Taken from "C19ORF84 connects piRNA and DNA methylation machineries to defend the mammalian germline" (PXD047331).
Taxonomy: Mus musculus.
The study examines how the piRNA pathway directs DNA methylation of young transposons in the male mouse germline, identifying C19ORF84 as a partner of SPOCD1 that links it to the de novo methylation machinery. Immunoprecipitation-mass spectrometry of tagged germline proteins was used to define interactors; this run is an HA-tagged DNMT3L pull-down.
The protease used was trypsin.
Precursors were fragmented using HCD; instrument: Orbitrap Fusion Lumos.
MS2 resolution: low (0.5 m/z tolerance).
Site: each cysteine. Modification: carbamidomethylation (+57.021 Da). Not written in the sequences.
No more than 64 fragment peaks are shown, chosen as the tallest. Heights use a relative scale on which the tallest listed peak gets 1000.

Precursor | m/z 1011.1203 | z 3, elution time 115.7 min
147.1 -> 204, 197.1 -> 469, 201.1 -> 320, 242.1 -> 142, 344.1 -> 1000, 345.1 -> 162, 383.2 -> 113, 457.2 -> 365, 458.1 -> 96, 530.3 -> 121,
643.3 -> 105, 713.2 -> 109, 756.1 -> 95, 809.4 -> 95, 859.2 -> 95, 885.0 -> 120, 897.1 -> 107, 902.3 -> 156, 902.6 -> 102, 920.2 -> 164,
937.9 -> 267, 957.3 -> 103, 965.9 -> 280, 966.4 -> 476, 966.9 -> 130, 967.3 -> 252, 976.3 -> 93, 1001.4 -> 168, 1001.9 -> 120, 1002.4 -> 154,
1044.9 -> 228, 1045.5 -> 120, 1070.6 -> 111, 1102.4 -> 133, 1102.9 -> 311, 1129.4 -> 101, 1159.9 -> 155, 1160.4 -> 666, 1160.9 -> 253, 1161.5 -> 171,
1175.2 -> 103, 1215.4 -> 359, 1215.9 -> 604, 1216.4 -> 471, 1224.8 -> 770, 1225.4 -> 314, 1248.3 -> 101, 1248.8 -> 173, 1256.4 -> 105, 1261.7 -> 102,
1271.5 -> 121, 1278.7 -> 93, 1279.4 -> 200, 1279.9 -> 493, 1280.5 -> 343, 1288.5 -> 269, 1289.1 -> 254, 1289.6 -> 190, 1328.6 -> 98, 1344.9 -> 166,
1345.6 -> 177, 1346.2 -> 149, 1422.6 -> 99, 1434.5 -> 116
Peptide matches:
1. (ac)-TAELQQDDSAGAADGHGSSCQM(ox)LLNQLR	99%
Monoisotopic mass: 3030.3407 Da
Precursor error: -0.5 ppm
Share of listed intensity explained: 39%
Bond coverage: 14 of 27
Protein's organism: Mus musculus
Precursor neutral mass: 3030.339 Da
Residues whose order the peaks leave open: T1-E3, A13-D14, G15-H16, G17-S18, S19-L23, N25-R28
Peak annotations: b2-H2O 197.1, b3 344.1, b4 457.2, b4 13C 458.1, y4 530.3, y5 643.3, b6 713.2, y14 2+ 809.4, y24 3+ 859.2, y25 3+ 897.1, y16 2+ 902.3, y17 2+ 937.9, y18 2+ 966.4, y19 2+ 1001.9, y20 2+ 1044.9, y21 2+ 1102.9, b22-H2O 2+ 1129.4, y22 2+ 1160.4, y10 1278.7, y24 2+ 1288.5, y25 2+ 1344.9, y12 1422.6